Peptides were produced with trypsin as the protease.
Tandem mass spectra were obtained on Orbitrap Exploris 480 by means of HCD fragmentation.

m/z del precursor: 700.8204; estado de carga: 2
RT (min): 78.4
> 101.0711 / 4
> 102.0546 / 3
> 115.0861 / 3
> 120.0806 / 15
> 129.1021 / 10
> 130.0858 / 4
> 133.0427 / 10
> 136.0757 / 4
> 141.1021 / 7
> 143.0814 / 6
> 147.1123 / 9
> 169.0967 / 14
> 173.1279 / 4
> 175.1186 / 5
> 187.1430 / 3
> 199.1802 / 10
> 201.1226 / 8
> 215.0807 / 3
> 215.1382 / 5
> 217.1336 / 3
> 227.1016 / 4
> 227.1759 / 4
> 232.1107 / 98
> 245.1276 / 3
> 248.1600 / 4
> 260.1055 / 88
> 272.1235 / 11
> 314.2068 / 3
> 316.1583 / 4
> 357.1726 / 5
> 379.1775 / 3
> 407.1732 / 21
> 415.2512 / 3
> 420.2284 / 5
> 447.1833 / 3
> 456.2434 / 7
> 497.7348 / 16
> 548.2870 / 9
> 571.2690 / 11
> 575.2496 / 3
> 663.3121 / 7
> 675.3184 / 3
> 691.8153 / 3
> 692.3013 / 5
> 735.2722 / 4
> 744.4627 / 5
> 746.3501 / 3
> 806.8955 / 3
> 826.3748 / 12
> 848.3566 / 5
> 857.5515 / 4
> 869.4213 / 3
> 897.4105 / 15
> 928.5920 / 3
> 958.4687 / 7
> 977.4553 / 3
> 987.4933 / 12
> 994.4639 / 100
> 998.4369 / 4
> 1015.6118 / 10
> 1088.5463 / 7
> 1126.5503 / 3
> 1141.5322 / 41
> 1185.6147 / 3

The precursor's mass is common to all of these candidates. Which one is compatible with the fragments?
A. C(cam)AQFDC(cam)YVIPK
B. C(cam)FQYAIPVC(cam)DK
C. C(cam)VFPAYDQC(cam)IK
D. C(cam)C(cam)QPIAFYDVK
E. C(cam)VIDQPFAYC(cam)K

The answer is C.

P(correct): 0.99
Fragment matches: 994.4639 [y8+]; 232.1107 [a2+]; 260.1055 [b2+]; 1141.5322 [y9+]; 407.1732 [b3+]; 497.7348 [y8++]; 120.0806 [F immonium]; 897.4105 [y7+]; 169.0967 [internal PA]; 826.3748 [y6+]; 571.2690 [y9++]; 129.1021 [y1-H2O+]; 133.0427 [a1+]; 147.1123 [y1+]; 548.2870 [y4+]; 663.3121 [y5+]; 141.1021 [internal PA-CO]; 692.3013 [parent-NH3++]; 420.2284 [y3+]; 136.0757 [Y immonium]; 130.0858 [y1-NH3+]; 735.2722 [internal PAYDQC(cam)]; 101.0711 [Q immonium]; 379.1775 [a3+]; 447.1833 [internal PAYD]; 217.1336 [internal FP-CO]; 245.1276 [internal FP]; 691.8153 [parent-H2O++]